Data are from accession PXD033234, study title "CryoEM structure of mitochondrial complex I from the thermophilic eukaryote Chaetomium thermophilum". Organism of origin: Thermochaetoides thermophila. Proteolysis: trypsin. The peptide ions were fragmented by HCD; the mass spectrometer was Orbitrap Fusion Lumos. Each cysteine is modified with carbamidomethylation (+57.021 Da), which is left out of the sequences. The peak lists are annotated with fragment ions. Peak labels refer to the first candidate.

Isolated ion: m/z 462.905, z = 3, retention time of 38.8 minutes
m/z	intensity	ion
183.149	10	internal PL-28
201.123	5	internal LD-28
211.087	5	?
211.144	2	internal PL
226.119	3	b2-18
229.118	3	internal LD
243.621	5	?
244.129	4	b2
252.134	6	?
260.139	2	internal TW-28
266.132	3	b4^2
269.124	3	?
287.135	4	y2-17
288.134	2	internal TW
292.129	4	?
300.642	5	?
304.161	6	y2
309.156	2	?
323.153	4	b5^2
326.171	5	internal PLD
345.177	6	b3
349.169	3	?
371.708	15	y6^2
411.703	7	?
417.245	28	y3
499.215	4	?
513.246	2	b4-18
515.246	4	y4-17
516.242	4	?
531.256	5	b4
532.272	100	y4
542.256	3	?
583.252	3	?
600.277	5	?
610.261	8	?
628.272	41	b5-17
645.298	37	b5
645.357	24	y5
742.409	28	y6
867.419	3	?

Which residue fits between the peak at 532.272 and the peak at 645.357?
The gap is 113.085, which matches leucine or isoleucine (L/I), residue mass 113.084.

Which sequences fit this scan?
KDTWNPLDLER, probability 99%

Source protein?
Sensitive to high expression protein 9, mitochondrial (CTHT_0037090, G0S7P7, Chaetomium thermophilum), residues 281 to 291.

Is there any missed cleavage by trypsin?
The peptide has 1, after K1.

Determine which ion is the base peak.
m/z 532.272 = y4; the last 4 residues (DLER), charge 1+.